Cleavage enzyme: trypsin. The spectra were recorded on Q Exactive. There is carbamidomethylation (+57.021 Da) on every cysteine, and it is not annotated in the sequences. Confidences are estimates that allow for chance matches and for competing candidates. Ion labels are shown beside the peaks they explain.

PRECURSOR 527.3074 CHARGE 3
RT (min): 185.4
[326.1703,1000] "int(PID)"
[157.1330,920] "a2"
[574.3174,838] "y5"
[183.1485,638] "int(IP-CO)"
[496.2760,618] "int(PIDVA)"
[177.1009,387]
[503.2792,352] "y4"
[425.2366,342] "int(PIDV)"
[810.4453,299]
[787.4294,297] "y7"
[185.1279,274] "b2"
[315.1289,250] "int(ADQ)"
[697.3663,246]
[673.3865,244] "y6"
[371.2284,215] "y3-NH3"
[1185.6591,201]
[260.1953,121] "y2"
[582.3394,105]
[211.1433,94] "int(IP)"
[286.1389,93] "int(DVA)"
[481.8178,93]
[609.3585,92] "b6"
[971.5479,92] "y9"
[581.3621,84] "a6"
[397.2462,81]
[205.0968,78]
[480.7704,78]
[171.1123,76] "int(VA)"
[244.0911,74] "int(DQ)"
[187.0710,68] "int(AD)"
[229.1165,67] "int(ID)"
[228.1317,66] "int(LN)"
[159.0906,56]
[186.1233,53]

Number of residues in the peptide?
It has 15 residues.

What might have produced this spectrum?
AIPIDVALNVADQLK, high, 99%

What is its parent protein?
Probable periplasmic serine endoprotease DegP-like (mucD, G3XD20), residues 248 to 262.

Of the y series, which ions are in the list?
y2, y4, y5, y6, y7 and y9.

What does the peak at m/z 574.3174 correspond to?
mz=574.3174; ion=y5; description=the last 5 residues (ADQLK), charge 1+